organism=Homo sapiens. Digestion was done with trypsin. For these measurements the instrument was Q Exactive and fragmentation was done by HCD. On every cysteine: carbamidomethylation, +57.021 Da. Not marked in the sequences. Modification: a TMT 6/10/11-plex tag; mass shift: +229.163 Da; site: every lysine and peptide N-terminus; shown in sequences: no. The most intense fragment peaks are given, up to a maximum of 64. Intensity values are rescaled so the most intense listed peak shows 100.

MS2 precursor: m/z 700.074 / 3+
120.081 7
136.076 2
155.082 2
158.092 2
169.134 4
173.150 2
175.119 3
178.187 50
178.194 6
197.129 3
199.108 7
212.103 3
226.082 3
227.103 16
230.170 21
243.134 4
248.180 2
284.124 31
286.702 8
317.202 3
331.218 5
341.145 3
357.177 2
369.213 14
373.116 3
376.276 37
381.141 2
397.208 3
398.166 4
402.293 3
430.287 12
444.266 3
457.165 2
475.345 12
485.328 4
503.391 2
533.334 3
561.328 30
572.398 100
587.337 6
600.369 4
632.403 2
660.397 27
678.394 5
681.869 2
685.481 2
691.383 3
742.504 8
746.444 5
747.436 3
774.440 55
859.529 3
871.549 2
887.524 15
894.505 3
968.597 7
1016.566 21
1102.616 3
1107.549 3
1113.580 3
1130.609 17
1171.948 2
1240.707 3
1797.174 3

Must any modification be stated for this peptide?
No reportable modification.

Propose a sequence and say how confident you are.
TVMVNIENPEGIPVK [99%]

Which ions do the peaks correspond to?
y1 = 376.276, y2 = 475.345, y3 = 572.398, y3^2+ = 286.702, y4 = 685.481, y5 = 742.504, y6 = 871.549, y7 = 968.597, b1 = 331.218, b2 = 430.287, b3 = 561.328, b4 = 660.397, b5 = 774.440, b6 = 887.524, b7 = 1016.566, b8 = 1130.609, b8-17 = 1113.580, a2 = 402.293, a3 = 533.334, a4 = 632.403, a5 = 746.444, a6 = 859.529, a8 = 1102.616, PV-28 internal = 169.134, PV internal = 197.129, PE-28 internal = 199.108, NP internal = 212.103, PE internal = 227.103, IE internal = 243.134, PEG internal = 284.124, ENP internal = 341.145, NIE internal = 357.177, PEGI internal = 397.208, NPEG internal = 398.166, whole tag = 230.170

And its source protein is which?
Complement C3 (C3, P01024), residues 162 to 176.

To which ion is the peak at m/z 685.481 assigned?
What appears at m/z 685.481 is y4, namely the last 4 residues (IPVK), charge 1+.